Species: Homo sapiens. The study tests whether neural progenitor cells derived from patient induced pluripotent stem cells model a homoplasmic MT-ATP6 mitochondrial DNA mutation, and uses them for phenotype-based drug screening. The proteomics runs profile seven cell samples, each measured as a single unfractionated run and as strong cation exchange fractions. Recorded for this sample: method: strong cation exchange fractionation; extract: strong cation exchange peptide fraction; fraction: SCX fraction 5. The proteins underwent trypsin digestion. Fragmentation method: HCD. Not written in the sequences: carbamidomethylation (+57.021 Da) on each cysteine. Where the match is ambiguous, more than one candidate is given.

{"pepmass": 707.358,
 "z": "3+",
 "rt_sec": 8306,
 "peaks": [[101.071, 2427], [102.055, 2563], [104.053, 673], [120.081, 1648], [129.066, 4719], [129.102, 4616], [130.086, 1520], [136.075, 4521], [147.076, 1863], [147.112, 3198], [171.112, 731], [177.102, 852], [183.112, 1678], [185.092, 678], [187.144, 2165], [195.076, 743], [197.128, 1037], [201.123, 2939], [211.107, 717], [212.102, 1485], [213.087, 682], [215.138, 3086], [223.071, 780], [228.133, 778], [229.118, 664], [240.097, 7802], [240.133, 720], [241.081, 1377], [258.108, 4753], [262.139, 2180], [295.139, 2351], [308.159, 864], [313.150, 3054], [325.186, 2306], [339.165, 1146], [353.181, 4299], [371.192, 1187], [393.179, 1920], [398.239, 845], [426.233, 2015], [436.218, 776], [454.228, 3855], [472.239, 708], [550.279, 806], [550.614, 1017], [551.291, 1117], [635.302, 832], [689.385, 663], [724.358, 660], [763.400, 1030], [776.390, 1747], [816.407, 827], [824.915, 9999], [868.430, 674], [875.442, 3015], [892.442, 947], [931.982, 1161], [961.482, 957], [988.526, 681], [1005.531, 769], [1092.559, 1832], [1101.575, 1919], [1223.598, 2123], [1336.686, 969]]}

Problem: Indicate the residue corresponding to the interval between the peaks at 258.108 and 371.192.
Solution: For a gap of 113.084, the match is leucine or isoleucine (L/I), with residue mass 113.084.

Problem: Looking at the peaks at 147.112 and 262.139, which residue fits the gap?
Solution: A difference of 115.027 is observed; it matches aspartate (D), residue mass 115.027.

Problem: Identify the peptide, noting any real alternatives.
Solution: {"EQLTPSQIMSLEKEIMDK": 0.99}

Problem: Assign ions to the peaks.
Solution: 147.112 y1; 262.139 y2; 393.179 y3; 635.302 y5; 763.400 y6; 892.442 y7; 1005.531 y8; 1092.559 y9; 1223.598 y10; 1336.686 y11; 776.390 y13 2+; 824.915 y14 2+; 875.442 y15 2+; 931.982 y16 2+; 258.108 b2; 371.192 b3; 472.239 b4; 129.102 y1-H2O; 130.086 y1-NH3; 724.358 y12-NH3 2+; 816.407 y14-NH3 2+; 240.097 b2-H2O; 241.081 b2-NH3; 353.181 b3-H2O; 454.228 b4-H2O; 102.055 a1; 183.112 int(SL-H2O); 185.092 int(PS); 187.144 int(LT-CO); 197.128 int(LT-H2O); 201.123 int(SL); 215.138 int(LT); 295.139 int(PSQ-H2O); 313.150 int(PSQ); 426.233 int(PSQI); 101.071 immonium Q; 104.053 immonium M

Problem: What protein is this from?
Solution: Transcription factor A, mitochondrial (TFAM, Q00059), residues 119 to 136.

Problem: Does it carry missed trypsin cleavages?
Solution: Missed cleavage count: 1; located after K13.

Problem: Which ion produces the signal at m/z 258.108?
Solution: m/z 258.108 is b2: the first 2 residues (EQ), charge 1+.

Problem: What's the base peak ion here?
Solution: The ion at m/z 824.915 is y14 2+, corresponding to the last 14 residues (PSQIMSLEKEIMDK), charge 2+.